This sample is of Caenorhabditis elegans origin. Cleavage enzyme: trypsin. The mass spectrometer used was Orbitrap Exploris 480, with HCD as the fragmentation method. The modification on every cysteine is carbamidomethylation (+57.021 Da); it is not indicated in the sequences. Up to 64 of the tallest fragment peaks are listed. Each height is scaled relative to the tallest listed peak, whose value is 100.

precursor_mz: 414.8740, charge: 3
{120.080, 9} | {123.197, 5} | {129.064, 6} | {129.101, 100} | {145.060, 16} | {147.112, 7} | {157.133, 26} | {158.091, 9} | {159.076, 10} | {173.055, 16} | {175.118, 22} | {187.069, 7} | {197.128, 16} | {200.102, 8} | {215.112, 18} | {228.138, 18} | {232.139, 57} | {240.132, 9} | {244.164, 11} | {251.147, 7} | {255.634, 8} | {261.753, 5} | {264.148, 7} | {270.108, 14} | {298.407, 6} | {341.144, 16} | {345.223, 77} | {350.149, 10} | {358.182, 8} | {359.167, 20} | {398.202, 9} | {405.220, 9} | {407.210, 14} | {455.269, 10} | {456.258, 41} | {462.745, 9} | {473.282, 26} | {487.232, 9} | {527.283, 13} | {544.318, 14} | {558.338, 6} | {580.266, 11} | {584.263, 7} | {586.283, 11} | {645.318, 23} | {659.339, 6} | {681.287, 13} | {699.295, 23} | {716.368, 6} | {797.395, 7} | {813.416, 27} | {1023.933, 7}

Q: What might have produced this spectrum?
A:
1. N[Deamidated]GEKPGDAQIGR (prob. 98%)

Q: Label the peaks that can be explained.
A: y_3+ 345.223 | y_2+ 232.139 | y_4-NH3+ 456.258 | y_8+ 813.416 | y_4+ 473.282 | b_7+ 699.295 | y_1+ 175.118 | y_2-NH3+ 215.112 | b_2+ 173.055 | b_7-H2O++ 341.144 | a_2+ 145.060 | y_5+ 544.318 | y_8++ 407.210 | int(PGD) 270.108 | b_7-H2O+ 681.287 | y_5-NH3+ 527.283 | b_7++ 350.149 | y_4-H2O+ 455.269 | int(GE-CO) 159.076 | y_1-NH3+ 158.091 | y_9-NH3++ 462.745 | y_8-H2O++ 398.202 | int(AQ) 200.102 | int(GE) 187.069 | y_5-NH3++ 264.148 | b_6+ 584.263 | y_7+ 716.368 | y_6+ 659.339

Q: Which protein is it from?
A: Eukaryotic translation initiation factor 3 subunit F (eif-3.F, Q18967), residues 231 to 242.

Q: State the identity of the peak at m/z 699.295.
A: m/z 699.295 is identified as b_7+, representing the first 7 residues (NGEKPGD), charge 1+.

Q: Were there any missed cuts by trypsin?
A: Zero.

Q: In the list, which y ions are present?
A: y1, y2, y3, y4, y5, y6, y7 and y8.